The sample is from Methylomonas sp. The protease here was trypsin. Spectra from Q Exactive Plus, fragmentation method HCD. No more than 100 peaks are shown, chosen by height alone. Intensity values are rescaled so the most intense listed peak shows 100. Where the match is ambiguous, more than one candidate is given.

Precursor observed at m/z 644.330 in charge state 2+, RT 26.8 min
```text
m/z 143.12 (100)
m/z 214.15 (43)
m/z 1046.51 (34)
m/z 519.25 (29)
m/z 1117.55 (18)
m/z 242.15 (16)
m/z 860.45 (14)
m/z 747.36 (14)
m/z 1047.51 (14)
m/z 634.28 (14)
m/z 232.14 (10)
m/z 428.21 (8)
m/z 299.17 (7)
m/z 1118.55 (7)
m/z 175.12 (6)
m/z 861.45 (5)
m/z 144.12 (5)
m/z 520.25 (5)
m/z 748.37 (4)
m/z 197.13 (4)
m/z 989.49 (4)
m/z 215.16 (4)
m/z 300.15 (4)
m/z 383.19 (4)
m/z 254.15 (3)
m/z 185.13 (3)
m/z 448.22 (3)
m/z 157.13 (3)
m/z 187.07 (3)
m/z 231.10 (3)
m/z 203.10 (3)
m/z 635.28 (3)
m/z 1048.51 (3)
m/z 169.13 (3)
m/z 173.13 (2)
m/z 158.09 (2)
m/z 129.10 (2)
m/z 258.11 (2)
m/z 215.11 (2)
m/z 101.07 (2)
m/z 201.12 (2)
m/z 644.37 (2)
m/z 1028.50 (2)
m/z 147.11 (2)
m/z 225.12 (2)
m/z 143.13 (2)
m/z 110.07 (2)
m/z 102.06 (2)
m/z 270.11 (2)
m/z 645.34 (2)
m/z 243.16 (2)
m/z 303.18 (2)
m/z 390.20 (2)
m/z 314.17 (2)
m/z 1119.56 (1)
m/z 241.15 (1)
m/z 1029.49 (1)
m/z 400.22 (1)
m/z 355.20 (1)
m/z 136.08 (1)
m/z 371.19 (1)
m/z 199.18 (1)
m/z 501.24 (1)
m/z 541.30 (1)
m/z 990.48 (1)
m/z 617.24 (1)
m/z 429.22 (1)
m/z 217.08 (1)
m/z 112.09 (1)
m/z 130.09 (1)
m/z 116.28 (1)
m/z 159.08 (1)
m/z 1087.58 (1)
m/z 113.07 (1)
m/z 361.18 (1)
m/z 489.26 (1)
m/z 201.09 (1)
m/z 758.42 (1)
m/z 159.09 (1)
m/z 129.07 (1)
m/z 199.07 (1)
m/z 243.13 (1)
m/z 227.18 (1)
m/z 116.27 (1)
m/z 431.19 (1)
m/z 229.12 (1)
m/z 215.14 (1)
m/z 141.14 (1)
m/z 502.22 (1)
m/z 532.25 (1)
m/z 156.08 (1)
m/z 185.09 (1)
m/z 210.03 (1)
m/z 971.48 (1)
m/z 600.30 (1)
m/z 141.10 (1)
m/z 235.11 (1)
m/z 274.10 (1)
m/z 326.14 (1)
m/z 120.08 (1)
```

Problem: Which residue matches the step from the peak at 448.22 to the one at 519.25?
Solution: The distance between the peaks is 71.03, which fits the residue mass of alanine (A), 71.04.

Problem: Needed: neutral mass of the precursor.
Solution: 1286.645 Da, calculated as (m/z − 1.00728) × 2.

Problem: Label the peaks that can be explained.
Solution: y1 = 175.12 | y2 = 232.14 | y3 = 361.18 | y4 = 448.22 | y5 = 519.25 | y6 = 634.28 | y7 = 747.36 | y8 = 860.45 | y9 = 989.49 | y10 = 1046.51 | y11 = 1117.55 | b2 = 242.15 | b3 = 299.17 | b4 = 428.21 | b5 = 541.30 | y1-NH3 = 158.09 | y2-NH3 = 215.11 | y4-NH3 = 431.19 | y5-H2O = 501.24 | y5-NH3 = 502.22 | y9-H2O = 971.48 | y10-H2O = 1028.50 | y10-NH3 = 1029.49 | a1 = 143.12 | a2 = 214.15 | a4 = 400.22 | AG-CO internal = 101.07 | AG internal = 129.07 | AS internal = 159.08 | GE internal = 187.07 | SE-H2O internal = 199.07 | LL-CO internal = 199.18 | LD-CO internal = 201.12 | EL-CO internal = 215.14 | SE internal = 217.08 | EL-H2O internal = 225.12 | LL internal = 227.18 | LD internal = 229.12 | EL internal = 243.13 | AGE internal = 258.11 | DAS internal = 274.10 | GEL internal = 300.15 | AGEL internal = 371.19 | E immonium = 102.06 | R-NH3 immonium = 112.09 | a1 13C = 144.12 | a2 13C = 215.16 | b2 13C = 243.16 | b4 13C = 429.22 | y5 13C = 520.25 | y6 13C = 635.28 | y7 13C = 748.37 | y8 13C = 861.45 | y10 13C = 1047.51 | y10 13C2 = 1048.51 | y11 13C = 1118.55 | y11 13C2 = 1119.56

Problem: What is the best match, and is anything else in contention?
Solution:
* (+57.02)-LAGELLDASEGR | strong

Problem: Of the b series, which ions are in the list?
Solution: b2, b3, b4 and b5.

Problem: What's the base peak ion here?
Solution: mz=143.12; ion=a1; description=the first residue (L), charge 1+, minus CO

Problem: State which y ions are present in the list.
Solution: y1, y2, y3, y4, y5, y6, y7, y8, y9, y10 and y11.

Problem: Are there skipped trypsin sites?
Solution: No, none.